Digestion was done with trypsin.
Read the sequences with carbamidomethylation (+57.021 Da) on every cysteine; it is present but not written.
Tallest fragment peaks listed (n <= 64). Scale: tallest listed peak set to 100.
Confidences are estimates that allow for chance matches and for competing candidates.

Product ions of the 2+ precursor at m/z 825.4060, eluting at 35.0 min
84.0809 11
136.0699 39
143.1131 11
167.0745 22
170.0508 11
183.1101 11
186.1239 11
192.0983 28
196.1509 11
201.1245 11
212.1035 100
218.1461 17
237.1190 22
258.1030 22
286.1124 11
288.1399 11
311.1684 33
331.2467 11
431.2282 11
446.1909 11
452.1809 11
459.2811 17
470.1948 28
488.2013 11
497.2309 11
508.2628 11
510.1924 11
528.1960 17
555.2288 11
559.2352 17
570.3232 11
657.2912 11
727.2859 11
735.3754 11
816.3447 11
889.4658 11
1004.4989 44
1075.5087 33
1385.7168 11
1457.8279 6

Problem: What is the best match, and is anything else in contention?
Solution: YTPNVADATEEQIAK
ID confidence: very high, 99%
Alternative assignments: none found

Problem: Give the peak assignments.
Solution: 84.0809 -> Imm-K-NH3 | 201.1245 -> y2-NH3 | 218.1461 -> y2 | 237.1190 -> a2 | 311.1684 -> internal PNV | 331.2467 -> y3 | 459.2811 -> y4 | 488.2013 -> internal TEEQ | 497.2309 -> internal PNVAD | 570.3232 -> y5-H2O | 735.3754 -> y14-NH3^2+ | 889.4658 -> y8 | 1004.4989 -> y9 | 1075.5087 -> y10 | 1385.7168 -> y13

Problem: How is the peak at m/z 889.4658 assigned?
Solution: The peak at m/z 889.4658 comes from y8, that is, the last 8 residues (ATEEQIAK), charge 1+.